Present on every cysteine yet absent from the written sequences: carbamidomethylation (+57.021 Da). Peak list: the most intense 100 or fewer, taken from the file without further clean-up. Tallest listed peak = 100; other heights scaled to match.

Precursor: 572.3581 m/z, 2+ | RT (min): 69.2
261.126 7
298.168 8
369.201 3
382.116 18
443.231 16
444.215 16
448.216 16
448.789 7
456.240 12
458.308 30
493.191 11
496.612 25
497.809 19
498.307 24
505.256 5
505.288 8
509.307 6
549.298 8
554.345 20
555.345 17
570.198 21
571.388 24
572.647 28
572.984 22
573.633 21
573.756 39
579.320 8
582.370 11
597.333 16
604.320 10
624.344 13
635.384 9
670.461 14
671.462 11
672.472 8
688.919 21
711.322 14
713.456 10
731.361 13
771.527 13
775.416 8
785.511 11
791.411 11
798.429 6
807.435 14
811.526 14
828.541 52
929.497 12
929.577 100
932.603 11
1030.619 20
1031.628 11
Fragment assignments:
458.31  y(4)
670.46  y(6)
929.58  y(9)
1030.62  y(10)
456.24  b(5)-H2O
671.46  y(6) isotope
1031.63  y(10) isotope
Peptide call: ITTGTVLGIIR, high
Mods: none; Formula: C51H94N14O15; Calculated mass: 1142.7023 Da; Matched intensity: 23%; From protein: Secretion system C-terminal sorting domain-containing protein (Fjoh_2150, A5FHZ4)

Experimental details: Organism(s): Flavobacterium johnsoniae. Conditions of this sample: medium: CYE medium. The proteins were cleaved with trypsin. Instrument of acquisition: timsTOF Pro.